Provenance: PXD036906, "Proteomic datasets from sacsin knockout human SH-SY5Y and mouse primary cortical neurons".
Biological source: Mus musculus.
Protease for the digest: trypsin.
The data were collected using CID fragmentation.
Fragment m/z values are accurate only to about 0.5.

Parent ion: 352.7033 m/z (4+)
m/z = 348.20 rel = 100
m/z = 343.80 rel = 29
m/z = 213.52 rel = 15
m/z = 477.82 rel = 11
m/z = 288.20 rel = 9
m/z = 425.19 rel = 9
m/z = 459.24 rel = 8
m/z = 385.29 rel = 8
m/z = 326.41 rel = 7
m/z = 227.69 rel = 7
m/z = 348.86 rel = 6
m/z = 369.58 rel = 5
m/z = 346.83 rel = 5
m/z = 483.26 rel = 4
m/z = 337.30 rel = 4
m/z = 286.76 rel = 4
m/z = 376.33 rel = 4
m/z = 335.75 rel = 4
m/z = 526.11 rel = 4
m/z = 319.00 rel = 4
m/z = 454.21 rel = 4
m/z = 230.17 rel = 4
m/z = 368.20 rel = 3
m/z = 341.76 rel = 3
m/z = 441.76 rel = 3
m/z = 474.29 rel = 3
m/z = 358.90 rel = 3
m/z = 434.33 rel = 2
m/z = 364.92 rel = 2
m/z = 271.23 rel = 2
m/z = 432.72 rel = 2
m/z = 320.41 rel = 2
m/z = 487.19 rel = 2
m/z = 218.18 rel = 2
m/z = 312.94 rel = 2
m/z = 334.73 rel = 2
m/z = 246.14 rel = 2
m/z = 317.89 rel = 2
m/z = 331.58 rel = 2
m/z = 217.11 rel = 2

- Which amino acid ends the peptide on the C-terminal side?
  Residue: arginine (R).

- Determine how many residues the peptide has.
  10 residues in total.

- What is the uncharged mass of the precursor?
  It comes to 1406.784 Da, via (m/z − 1.00728) × 4.

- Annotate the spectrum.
  288.20: y2, 348.20: precursor-H2O⁴⁺, 425.19: y3, 454.21: b2, 477.82: y8²⁺

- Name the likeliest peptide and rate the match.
  [TMT6plex]-SHSEVITHLR, 0.99

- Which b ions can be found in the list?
  b2.

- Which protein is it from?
  LETM1 domain-containing protein 1 (Letmd1, Q924L1), residues 190 to 199.

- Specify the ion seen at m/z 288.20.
  m/z 288.20, ion y2, the last 2 residues (LR), charge 1+.

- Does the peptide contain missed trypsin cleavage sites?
  Count: 0.